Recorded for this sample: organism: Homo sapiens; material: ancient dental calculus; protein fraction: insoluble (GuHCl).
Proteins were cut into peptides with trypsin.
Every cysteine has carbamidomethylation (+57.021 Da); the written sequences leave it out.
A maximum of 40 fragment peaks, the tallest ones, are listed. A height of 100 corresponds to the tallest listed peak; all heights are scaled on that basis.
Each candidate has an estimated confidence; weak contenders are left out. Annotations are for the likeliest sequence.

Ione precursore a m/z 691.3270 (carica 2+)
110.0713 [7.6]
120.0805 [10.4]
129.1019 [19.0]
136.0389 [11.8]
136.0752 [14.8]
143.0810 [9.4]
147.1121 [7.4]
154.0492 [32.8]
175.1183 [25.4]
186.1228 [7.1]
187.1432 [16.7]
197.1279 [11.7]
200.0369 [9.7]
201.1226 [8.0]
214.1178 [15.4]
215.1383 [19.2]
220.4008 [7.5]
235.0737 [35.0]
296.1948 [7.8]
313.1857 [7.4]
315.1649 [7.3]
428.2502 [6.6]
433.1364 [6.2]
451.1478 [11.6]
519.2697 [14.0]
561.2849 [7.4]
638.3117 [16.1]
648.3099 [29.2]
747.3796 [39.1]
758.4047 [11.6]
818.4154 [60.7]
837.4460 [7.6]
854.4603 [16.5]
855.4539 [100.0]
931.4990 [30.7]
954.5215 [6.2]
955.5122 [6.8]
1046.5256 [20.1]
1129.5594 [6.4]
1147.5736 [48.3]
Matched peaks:
175.12  y1
235.07  b2
433.14  b4-18
451.15  b4
519.27  y4
648.31  y5
747.38  y6
818.42  y7
931.50  y8
1046.53  y9
1129.56  y10-18
1147.57  y10
First choice: SM(ox)TDLAVECALR (firm)
PTMs: oxidation on M2; Chemical formula: C55H96N16O21S2; Precursor error: +1.2 ppm; Precursor neutral mass: 1380.639 Da; Order not shown by the fragments: S1-M2, C9-L11